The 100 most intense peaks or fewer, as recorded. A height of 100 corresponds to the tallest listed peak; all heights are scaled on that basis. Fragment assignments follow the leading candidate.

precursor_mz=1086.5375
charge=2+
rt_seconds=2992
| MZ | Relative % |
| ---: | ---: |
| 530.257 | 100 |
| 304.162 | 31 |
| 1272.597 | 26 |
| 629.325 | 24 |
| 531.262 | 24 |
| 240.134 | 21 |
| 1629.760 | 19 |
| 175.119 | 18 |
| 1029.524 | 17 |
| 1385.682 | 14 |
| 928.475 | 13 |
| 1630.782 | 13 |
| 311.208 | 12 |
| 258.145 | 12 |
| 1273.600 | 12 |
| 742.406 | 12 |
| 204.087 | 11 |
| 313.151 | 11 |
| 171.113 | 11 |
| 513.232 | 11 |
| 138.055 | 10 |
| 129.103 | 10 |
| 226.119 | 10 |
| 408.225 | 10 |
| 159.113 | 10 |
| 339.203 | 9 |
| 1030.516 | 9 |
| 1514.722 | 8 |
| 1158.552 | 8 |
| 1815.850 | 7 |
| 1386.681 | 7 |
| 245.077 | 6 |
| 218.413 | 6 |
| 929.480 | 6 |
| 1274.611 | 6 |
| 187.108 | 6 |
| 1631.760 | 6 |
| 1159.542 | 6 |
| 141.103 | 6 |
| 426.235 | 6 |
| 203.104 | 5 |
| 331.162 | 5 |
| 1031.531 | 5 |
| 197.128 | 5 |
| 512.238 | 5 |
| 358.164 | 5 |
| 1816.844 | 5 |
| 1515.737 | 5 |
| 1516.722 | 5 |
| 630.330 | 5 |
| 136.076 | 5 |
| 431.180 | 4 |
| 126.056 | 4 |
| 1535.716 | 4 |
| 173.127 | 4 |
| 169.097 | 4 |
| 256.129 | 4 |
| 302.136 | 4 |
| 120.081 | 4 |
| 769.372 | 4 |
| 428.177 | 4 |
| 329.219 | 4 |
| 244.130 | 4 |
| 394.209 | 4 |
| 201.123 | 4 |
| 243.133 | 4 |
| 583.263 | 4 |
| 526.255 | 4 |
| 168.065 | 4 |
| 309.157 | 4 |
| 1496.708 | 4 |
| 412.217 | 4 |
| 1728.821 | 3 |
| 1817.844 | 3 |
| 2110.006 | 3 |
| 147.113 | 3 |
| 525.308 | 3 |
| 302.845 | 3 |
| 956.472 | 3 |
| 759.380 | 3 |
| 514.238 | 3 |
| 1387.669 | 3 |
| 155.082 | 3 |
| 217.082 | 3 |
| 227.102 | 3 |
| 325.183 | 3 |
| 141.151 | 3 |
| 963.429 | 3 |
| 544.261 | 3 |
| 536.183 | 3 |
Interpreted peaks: [(175.119, "y1 +R"), (304.162, "y2 +E"), (530.257, "y4 +PE"), (629.325, "y5 +V"), (742.406, "y6 +I"), (928.475, "y8 +GE"), (1029.524, "y9 +T"), (1158.552, "y10 +E"), (1272.597, "y11 +N"), (1385.682, "y12 +L"), (1514.722, "y13 +E"), (1629.760, "y14 +D"), (1728.821, "y15 +V"), (1815.850, "y16 +S"), (171.113, "b2 +IG"), (258.145, "b3 +S"), (512.238, "y4-18"), (513.232, "y4-17"), (1496.708, "y13-18"), (240.134, "b3-18"), (339.203, "b4-18"), (426.235, "b5-18"), (525.308, "b6-18"), (769.372, "b8-18"), (159.113, "internal-SV-28"), (169.097, "internal-SV-18"), (187.108, "internal-SV"), (197.128, "internal-VP"), (217.082, "internal-DE-28"), (226.119, "internal-GSV-18"), (227.102, "internal-PE"), (243.133, "internal-EL"), (244.130, "internal-GSV"), (245.077, "internal-DE"), (302.136, "internal-SVD"), (331.162, "internal-GSVS"), (431.180, "internal-SVDE"), (514.238, "y4-17 iso1"), (531.262, "y4 iso1"), (630.330, "y5 iso1"), (929.480, "y8 iso1"), (1273.600, "y11 iso1"), (1274.611, "y11 iso2"), (1386.681, "y12 iso1"), (1515.737, "y13 iso1"), (1816.844, "y16 iso1"), (1817.844, "y16 iso2")]
Best candidate: IGSVSVDELNETGEIVPEER (prob. 0.99)
PTMs: none
Chemical formula: C91H150N24O37
Precursor mass error: +0.5 ppm
Matched intensity: 70%
Bonds covered: 16 of 19
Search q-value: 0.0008
Observed mass: 2171.060 Da
Residues whose order the peaks leave open: I1-G2, G13-E14, P17-E18

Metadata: The peptides come from proteins digested with trypsin. The mass spectrometer was Q Exactive HF.